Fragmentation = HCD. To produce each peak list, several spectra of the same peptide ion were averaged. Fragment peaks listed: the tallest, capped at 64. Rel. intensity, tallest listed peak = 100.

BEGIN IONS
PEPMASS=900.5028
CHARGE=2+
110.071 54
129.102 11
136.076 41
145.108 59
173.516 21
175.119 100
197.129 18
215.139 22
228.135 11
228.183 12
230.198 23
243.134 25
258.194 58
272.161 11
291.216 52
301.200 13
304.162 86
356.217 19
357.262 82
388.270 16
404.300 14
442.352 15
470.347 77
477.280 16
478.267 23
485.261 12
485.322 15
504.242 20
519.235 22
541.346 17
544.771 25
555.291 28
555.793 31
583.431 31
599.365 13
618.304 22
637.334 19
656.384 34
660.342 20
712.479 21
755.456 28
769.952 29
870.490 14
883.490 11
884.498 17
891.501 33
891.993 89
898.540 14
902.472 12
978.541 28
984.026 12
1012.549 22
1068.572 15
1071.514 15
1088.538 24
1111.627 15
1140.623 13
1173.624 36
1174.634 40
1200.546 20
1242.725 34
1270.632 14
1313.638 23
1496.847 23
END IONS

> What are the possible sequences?
(+144.10)-LVILEGELERAEER
How sure: high

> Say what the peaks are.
{"145.108": "cleaved tag", "175.119": "y1+", "215.139": "internal LE-CO", "230.198": "a1+", "243.134": "internal LE", "258.194": "b1+", "304.162": "y2+", "356.217": "internal ILE", "357.262": "b2+", "442.352": "a3+", "470.347": "b3+", "504.242": "y4+", "544.771": "y9++", "583.431": "b4+", "660.342": "y5+", "712.479": "b5+", "891.501": "precursor-H2O++", "891.993": "precursor-NH3++", "898.540": "b7+", "902.472": "y7+", "1071.514": "y9-NH3+", "1088.538": "y9+", "1200.546": "y10-NH3+", "1313.638": "y11-NH3+", "1496.847": "b12+"}